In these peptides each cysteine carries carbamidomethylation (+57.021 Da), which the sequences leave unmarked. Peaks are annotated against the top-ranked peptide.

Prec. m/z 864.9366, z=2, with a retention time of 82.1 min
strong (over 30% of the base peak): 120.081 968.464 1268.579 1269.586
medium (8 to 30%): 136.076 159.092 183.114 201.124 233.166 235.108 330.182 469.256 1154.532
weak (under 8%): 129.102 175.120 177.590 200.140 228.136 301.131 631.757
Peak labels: [(120.08, "immonium F"), (159.09, "immonium W"), (175.12, "y1"), (183.11, "b2-H2O"), (200.14, "internal-IN-CO"), (201.12, "b2"), (228.14, "internal-IN"), (235.11, "internal-SF"), (301.13, "internal-NW"), (330.18, "b3-H2O"), (469.26, "y3"), (968.46, "y7"), (1154.53, "y8"), (1268.58, "y9"), (1269.59, "y9 iso1")]
Shortlist: {"ISFINWPWTDFFR": "secure"}
Molecular formula: C87H113N19O19
Theoretical neutral mass: 1727.8460 Da
Error: +7.3 ppm
Matched intensity: 89%
Backbone bonds with an ion: 6 of 12
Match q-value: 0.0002
Species: Mus musculus
Observed mass: 1727.859 Da

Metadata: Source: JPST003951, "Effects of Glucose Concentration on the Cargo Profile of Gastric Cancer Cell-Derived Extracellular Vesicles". Origin (species): Mus musculus. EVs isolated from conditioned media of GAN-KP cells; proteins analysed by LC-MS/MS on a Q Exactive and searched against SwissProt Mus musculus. For digestion, trypsin was used. Which instrument? Q Exactive.